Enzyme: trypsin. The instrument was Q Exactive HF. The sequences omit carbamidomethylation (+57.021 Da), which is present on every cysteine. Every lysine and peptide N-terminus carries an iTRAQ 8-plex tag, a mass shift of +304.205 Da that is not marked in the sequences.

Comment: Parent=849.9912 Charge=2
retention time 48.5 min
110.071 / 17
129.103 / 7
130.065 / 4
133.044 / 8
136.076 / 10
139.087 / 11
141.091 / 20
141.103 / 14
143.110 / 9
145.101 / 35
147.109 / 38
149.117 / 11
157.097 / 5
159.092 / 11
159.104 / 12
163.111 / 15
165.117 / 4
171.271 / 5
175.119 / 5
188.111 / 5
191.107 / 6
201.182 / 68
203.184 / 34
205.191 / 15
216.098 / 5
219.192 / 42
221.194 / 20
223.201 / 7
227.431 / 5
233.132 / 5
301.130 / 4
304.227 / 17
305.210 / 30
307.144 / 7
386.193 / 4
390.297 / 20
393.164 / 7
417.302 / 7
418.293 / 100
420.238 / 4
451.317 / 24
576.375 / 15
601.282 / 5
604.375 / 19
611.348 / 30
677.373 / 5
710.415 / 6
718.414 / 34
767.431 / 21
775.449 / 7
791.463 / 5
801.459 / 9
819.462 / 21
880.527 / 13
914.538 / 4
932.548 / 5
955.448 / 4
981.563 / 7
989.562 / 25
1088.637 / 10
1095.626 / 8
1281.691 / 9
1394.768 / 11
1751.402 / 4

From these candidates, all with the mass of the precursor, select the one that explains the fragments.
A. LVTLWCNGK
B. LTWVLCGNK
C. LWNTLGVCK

Answer: C
Matched ions (b and y): 3 for A, 3 for B and 14 for C.

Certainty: confident
Interpreted peaks: 451.317 y1+ | 611.348 y2+ | 710.415 y3+ | 767.431 y4+ | 880.527 y5+ | 981.563 y6+ | 1281.691 y8+ | 418.293 b1+ | 604.375 b2+ | 718.414 b3+ | 819.462 b4+ | 932.548 b5+ | 989.562 b6+ | 1088.637 b7+ | 801.459 b4-H2O+ | 914.538 b5-H2O+ | 390.297 a1+ | 576.375 a2+ | 129.103 int. GV-CO | 157.097 int. GV | 216.098 int. NT | 301.130 int. WN | 133.044 C(cam) immonium | 159.092 W immonium | 305.210 whole tag